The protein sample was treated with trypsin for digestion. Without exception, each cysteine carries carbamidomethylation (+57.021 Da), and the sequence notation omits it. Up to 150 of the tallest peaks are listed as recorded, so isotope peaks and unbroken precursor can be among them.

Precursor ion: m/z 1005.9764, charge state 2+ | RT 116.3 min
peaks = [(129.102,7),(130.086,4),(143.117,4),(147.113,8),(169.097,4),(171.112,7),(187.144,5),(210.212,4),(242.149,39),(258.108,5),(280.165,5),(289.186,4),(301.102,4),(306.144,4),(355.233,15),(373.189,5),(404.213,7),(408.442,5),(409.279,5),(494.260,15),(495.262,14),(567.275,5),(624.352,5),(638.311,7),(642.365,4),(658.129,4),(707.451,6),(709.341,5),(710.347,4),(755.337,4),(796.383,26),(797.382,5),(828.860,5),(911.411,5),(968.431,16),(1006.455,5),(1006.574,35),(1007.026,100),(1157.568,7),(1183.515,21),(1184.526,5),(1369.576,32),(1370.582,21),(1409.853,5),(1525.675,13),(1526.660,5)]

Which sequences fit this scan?
GLALMGVGESQGN(deam)SAAYDAAK
ID confidence: very high, 99%

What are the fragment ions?
129.102: y(1)-H2O
130.086: y(1)-NH3
143.117: a(2)
147.113: y(1)
171.112: b(2)
242.149: b(3)
258.108: int. DAA
289.186: y(3)
306.144: int. AAY
355.233: b(4)
373.189: int. ALMG
404.213: y(4)
567.275: y(5)
624.352: b(7)-H2O
638.311: y(6)
642.365: b(7)
796.383: y(8)
797.382: y(8) 13C
828.860: y(17)++
911.411: y(9)
968.431: y(10)
1183.515: y(12)
1184.526: y(12) 13C
1369.576: y(14)
1370.582: y(14) 13C
1525.675: y(16)

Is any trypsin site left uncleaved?
Zero missed sites.

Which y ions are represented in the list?
y1, y3, y4, y5, y6, y8, y9, y10, y12, y14, y16 and y17.

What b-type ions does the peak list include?
b2, b3, b4 and b7.